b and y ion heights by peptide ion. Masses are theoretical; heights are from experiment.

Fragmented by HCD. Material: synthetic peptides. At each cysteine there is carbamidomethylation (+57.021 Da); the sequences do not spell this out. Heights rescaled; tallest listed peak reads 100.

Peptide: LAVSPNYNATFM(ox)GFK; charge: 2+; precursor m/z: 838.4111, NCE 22
147.113 3 y1
185.128 20 b2
284.197 20 b3
351.203 6 y3
371.229 37 b4
468.282 2 b5
498.238 4 y4
582.325 3 b6
645.307 5 y5
653.300 100 y11^2+
696.816 89 y12^2+
745.388 6 b7
746.354 38 y6
781.869 6 y14^2+
817.391 7 y7
859.431 2 b8
930.468 3 b9
931.434 15 y8
1031.516 2 b10
1094.498 7 y9
1208.541 4 y10
1305.593 65 y11
1325.620 2 b12
1392.625 26 y12
1491.694 3 y13
1529.709 2 b14

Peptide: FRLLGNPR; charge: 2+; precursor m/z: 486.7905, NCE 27
175.119 19 y1
272.172 25 y2
304.177 35 b2
386.215 3 y3
413.256 11 y7^2+
417.261 7 b3
443.236 39 y4
530.345 11 b4
556.320 36 y5
587.366 5 b5
669.404 100 y6
701.409 72 b6
798.462 11 b7

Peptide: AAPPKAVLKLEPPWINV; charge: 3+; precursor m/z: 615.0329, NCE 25
118.086 11 y1
143.081 6 b2
232.129 63 y2
240.134 3 b3
345.213 8 y3
559.850 19 b11^2+
628.345 1 y5
635.388 3 b7
656.903 7 b13^2+
725.398 12 y6
748.472 4 b8
749.943 100 b14^2+
806.485 76 b15^2+
851.009 4 y15^2+
863.506 23 b16^2+
989.651 1 b10
1118.693 3 b11

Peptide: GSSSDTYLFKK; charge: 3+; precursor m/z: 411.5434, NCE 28
145.061 58 b2
147.113 39 y1
211.642 5 y3^2+
268.184 10 y4^2+
275.208 50 y2
349.715 8 y5^2+
400.239 35 y6^2+
422.276 100 y3
457.753 41 y7^2+
501.269 80 y8^2+
535.199 3 b6
535.360 99 y4
544.785 83 y9^2+
588.301 3 y10^2+
698.424 59 y5
799.471 50 y6
914.498 51 y7
1001.530 11 y8

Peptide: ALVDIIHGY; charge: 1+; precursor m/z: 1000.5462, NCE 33
185.128 20 b2
239.103 2 y2
284.197 9 b3
376.162 100 y3
399.224 74 b4
489.246 16 y4
512.308 45 b5
602.330 5 y5
625.392 8 b6
717.357 3 y6
762.451 11 b7
816.425 2 y7
819.472 6 b8